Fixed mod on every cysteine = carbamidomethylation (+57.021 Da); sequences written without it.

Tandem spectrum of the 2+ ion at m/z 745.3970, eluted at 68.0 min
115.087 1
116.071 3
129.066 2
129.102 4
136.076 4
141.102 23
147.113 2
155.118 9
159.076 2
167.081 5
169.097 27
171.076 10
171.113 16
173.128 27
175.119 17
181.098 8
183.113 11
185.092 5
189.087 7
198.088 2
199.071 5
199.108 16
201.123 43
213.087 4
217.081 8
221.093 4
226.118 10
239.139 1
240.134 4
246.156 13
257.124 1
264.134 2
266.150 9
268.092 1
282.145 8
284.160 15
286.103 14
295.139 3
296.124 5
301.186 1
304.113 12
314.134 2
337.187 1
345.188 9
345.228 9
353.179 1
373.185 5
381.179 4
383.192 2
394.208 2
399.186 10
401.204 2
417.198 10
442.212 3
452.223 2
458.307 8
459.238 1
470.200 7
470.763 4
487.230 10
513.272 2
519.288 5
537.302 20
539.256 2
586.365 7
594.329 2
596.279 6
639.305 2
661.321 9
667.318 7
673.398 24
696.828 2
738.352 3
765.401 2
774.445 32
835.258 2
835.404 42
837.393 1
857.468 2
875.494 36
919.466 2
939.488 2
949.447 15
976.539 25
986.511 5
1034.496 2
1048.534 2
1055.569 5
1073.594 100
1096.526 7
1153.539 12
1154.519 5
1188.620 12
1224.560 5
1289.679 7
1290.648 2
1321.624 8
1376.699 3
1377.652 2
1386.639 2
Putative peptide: LSTDPTTTSQLVAR - high
Calculated monoisotopic mass: 1488.7784 Da | Mass error: +0.7 ppm | Explained intensity: 60% | Cleavages seen: 12 of 13 | Protein: mitochondrial processing peptidase (LOC100811552, I1KZ13) | Position in protein: 300-313
Identified fragments:
| m/z | ion |
|---|---|
| 171.076 | int. ST-18 |
| 171.113 | int. VA |
| 173.128 | a2 |
| 175.119 | y1 |
| 181.098 | int. PT-18 |
| 183.113 | b2-18 |
| 185.092 | int. DP-28 |
| 189.087 | int. ST |
| 199.071 | int. TD-18 |
| 199.108 | int. PT |
| 201.123 | b2 |
| 213.087 | int. DP |
| 217.081 | int. TD |
| 246.156 | y2 |
| 284.160 | b3-18 |
| 286.103 | int. STD-18 |
| 296.124 | int. TDP-18 |
| 304.113 | int. STD |
| 314.134 | int. TDP |
| 399.186 | b4-18 |
| 401.204 | int. PTTT |
| 417.198 | b4 |
| 458.307 | y4 |
| 537.302 | y10^2 |
| 586.365 | y5 |
| 673.398 | y6 |
| 774.445 | y7 |
| 875.494 | y8 |
| 976.539 | y9 |
| 1073.594 | y10 |
| 1188.620 | y11 |
| 1289.679 | y12 |
| 1376.699 | y13 |

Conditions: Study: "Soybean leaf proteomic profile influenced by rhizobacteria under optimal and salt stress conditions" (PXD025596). Sample source (organism): Glycine max. Soybean seeds were inoculated with the rhizobacteria Rhizobium sp. SL42, Hydrogenophaga sp. SL48, or both, with or without Bradyrhizobium japonicum, and grown under optimal or 150 mM NaCl conditions. Leaf proteomes were compared between inoculated and control plants to study growth promotion and salt stress responses. The sample: material: leaf; setting: growth chamber, vermiculite; time: 28 days after planting. Digestion of the proteins employed trypsin. Mass spectrometer used: Q Exactive HF.